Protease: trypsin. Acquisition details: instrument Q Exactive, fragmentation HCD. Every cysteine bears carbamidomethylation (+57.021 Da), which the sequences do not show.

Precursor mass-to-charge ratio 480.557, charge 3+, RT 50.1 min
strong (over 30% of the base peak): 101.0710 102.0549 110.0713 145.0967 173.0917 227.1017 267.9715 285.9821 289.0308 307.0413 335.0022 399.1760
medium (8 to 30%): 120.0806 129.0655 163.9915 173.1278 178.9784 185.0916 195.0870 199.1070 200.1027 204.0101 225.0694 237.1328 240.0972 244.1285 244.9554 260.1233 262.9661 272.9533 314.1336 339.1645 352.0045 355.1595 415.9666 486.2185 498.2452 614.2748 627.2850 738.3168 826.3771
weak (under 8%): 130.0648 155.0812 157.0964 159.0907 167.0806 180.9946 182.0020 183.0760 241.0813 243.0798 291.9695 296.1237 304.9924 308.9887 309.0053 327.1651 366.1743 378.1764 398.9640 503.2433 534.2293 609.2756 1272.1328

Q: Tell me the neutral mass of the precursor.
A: 1438.649 Da, i.e. (m/z − 1.00728) × 3.

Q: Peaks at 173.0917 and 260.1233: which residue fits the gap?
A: With a residue mass of 87.0320, serine (S) matches the gap of 87.0316.

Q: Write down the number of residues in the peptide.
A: 13 residues.

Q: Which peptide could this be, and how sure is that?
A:
#1 TASPEQAQEVHGW: very high

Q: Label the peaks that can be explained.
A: [(110.0713, "imm(H)"), (145.0967, "a2"), (101.0710, "imm(Q)"), (399.1760, "y3"), (173.0917, "b2"), (102.0549, "imm(E)"), (355.1595, "int. PEQ"), (627.2850, "y5"), (738.3168, "y6-NH3"), (486.2185, "b5"), (260.1233, "b3"), (826.3771, "y7"), (314.1336, "int. SPE"), (614.2748, "b6"), (498.2452, "y4"), (339.1645, "b4-H2O"), (366.1743, "int. EVH"), (609.2756, "y5-H2O"), (159.0907, "imm(W)"), (296.1237, "int. SPE-H2O"), (155.0812, "b2-H2O"), (378.1764, "y6^2")]

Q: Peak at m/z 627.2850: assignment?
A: Assignment for m/z 627.2850: y5, i.e. the last 5 residues (EVHGW), charge 1+.

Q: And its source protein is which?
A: Triosephosphate isomerase (bma-tpi-1, A0A0J9YA50), residues 174 to 186.

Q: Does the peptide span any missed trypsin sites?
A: No missed sites.

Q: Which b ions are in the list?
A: b2, b3, b5 and b6.